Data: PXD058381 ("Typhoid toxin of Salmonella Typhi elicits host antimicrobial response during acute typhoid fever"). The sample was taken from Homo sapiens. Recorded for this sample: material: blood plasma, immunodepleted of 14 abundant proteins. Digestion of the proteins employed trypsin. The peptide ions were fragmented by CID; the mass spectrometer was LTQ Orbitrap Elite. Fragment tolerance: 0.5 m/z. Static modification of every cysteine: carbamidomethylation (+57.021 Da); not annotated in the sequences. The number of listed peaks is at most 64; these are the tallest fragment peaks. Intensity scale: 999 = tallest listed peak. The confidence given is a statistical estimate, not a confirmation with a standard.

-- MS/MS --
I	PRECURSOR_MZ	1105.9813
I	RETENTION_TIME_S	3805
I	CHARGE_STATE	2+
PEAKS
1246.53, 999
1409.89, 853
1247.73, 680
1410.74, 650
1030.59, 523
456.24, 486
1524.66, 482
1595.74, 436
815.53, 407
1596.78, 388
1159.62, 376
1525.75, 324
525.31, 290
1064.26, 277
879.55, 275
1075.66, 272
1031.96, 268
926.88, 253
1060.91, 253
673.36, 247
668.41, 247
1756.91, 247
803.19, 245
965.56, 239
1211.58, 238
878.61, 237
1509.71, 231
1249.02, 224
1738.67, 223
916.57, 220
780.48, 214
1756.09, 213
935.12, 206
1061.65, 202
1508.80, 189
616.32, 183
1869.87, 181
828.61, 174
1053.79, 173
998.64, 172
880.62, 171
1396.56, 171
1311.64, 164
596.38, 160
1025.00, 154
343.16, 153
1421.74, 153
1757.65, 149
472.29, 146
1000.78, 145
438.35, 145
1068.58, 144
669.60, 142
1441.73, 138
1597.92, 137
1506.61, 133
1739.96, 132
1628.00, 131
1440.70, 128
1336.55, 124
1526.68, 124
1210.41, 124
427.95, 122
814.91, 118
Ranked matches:
1) [Formyl]-GQELCADYSENTFTEYKK (very likely, 85%)
Calculated mass: 2209.9474 Da | Mass error: +0.3 ppm | Intensity explained: 48% | Cleavages seen: 12 of 17 | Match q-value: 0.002 | Measured neutral mass: 2209.948 Da | Order not shown by the fragments: G1-E3, T14-E15, Y16-K18
Assignments:
b3 343.16
y3 438.35
b4 456.24
b5 616.32
y5 668.41
y5 M+1 669.60
y6 815.53
y14++ 878.61
y7 916.57
y15++ 935.12
b8 965.56
y8 1030.59
y9 1159.62
y10 1246.53
b12 1396.56
y11 1409.89
y11 M+1 1410.74
y12 1524.66
y12 M+1 1525.75
y13 1595.74
y13 M+1 1596.78